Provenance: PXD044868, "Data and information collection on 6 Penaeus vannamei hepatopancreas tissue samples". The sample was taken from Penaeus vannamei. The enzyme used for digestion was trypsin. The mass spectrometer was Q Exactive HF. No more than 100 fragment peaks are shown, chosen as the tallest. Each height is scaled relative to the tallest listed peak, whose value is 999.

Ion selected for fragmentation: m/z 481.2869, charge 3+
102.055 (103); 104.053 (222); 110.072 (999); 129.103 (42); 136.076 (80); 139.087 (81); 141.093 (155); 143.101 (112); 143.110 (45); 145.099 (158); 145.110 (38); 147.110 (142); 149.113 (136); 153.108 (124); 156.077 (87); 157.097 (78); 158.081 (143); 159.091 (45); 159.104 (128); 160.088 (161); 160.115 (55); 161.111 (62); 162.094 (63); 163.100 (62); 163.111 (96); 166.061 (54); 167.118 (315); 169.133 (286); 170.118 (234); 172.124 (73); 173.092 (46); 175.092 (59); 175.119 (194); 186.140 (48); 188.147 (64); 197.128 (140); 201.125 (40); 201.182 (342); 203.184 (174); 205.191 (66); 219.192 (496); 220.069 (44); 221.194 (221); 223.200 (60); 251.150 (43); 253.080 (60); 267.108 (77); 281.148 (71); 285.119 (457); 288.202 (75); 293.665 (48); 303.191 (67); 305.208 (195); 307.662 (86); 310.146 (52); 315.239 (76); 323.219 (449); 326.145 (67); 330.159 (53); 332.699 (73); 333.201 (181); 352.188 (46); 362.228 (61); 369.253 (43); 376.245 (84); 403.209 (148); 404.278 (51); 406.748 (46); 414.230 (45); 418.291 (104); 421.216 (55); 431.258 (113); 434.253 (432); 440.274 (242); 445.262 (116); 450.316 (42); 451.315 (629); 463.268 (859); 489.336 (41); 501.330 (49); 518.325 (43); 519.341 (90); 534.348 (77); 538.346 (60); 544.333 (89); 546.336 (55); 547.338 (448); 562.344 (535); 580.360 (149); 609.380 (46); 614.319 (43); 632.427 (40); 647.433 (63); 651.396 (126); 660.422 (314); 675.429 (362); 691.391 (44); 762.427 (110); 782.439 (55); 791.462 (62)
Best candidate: [+304.2054]-EIIMAEK[+304.2054] [near certain]
PTMs: an iTRAQ 8-plex tag on the N-terminus and an iTRAQ 8-plex tag on K7
Monoisotopic mass: 1440.8472 Da
Mass error: -5.7 ppm
Matched intensity: 22%
Cleavages seen: 6 of 6
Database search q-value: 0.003
Neutral mass: 1440.839 Da
Order taken from the database: none
Annotated peaks: 102.055 -> imm. E; 104.053 -> imm. M; 434.253 -> b(1); 451.315 -> y(1); 519.341 -> a(2); 547.338 -> b(2); 562.344 -> y(2)-18; 580.360 -> y(2); 632.427 -> a(3); 651.396 -> y(3); 660.422 -> b(3); 782.439 -> y(4); 791.462 -> b(4)